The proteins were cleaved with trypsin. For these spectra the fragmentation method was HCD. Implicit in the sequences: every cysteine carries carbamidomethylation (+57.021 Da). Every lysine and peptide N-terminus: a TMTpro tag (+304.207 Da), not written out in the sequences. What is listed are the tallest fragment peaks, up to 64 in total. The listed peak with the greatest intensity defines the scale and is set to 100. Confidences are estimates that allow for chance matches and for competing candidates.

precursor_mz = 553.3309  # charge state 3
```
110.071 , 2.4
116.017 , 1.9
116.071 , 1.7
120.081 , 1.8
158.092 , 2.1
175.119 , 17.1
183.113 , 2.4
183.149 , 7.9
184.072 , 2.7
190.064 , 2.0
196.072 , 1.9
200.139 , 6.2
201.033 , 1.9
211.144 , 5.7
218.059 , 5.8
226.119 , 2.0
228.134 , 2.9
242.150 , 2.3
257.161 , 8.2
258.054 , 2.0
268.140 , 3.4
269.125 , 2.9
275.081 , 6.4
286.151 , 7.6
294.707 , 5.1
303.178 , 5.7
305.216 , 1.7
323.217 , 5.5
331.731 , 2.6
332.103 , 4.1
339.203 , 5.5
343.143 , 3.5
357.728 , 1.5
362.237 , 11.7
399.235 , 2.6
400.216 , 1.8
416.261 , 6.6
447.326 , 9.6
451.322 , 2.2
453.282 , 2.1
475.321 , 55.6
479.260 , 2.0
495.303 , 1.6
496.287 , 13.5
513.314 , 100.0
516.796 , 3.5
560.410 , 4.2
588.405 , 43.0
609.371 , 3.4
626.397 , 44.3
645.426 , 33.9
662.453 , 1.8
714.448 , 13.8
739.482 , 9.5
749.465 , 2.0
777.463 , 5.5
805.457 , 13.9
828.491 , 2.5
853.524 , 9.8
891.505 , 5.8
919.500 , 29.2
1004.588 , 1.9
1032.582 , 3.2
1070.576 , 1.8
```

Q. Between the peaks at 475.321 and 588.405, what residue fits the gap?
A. Observed 113.084, residue mass 113.084, matched to leucine or isoleucine (L/I).

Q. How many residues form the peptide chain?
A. 12 residues long.

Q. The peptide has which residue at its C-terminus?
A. It is arginine (R).

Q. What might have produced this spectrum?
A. GLLGCNIIPLQR, probability 99%

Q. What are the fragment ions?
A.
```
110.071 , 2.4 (?)
116.017 , 1.9 (?)
116.071 , 1.7 (?)
120.081 , 1.8 (?)
158.092 , 2.1 (y(1)-NH3)
175.119 , 17.1 (y(1))
183.113 , 2.4 (?)
183.149 , 7.9 (internal IP-CO)
184.072 , 2.7 (?)
190.064 , 2.0 (internal GC-CO)
196.072 , 1.9 (?)
200.139 , 6.2 (internal NI-CO)
201.033 , 1.9 (?)
211.144 , 5.7 (internal IP)
218.059 , 5.8 (internal GC)
226.119 , 2.0 (?)
228.134 , 2.9 (internal NI)
242.150 , 2.3 (internal LQ)
257.161 , 8.2 (y(4)(2+))
258.054 , 2.0 (?)
268.140 , 3.4 (?)
269.125 , 2.9 (?)
275.081 , 6.4 (internal CN)
286.151 , 7.6 (y(2)-NH3)
294.707 , 5.1 (?)
303.178 , 5.7 (y(2))
305.216 , 1.7 (cleaved tag)
323.217 , 5.5 (?)
331.731 , 2.6 (?)
332.103 , 4.1 (internal GCN)
339.203 , 5.5 (internal PLQ)
343.143 , 3.5 (?)
357.728 , 1.5 (?)
362.237 , 11.7 (b(1))
399.235 , 2.6 (y(3)-NH3)
400.216 , 1.8 (?)
416.261 , 6.6 (y(3))
447.326 , 9.6 (a(2))
451.322 , 2.2 (?)
453.282 , 2.1 (?)
475.321 , 55.6 (b(2))
479.260 , 2.0 (?)
495.303 , 1.6 (y(4)-H2O)
496.287 , 13.5 (y(4)-NH3)
513.314 , 100.0 (y(4))
516.796 , 3.5 (?)
560.410 , 4.2 (a(3))
588.405 , 43.0 (b(3))
609.371 , 3.4 (y(5)-NH3)
626.397 , 44.3 (y(5))
645.426 , 33.9 (b(4))
662.453 , 1.8 (?)
714.448 , 13.8 (?)
739.482 , 9.5 (y(6))
749.465 , 2.0 (?)
777.463 , 5.5 (a(5))
805.457 , 13.9 (b(5))
828.491 , 2.5 (?)
853.524 , 9.8 (y(7))
891.505 , 5.8 (a(6))
919.500 , 29.2 (b(6))
1004.588 , 1.9 (a(7))
1032.582 , 3.2 (b(7))
1070.576 , 1.8 (y(9))
```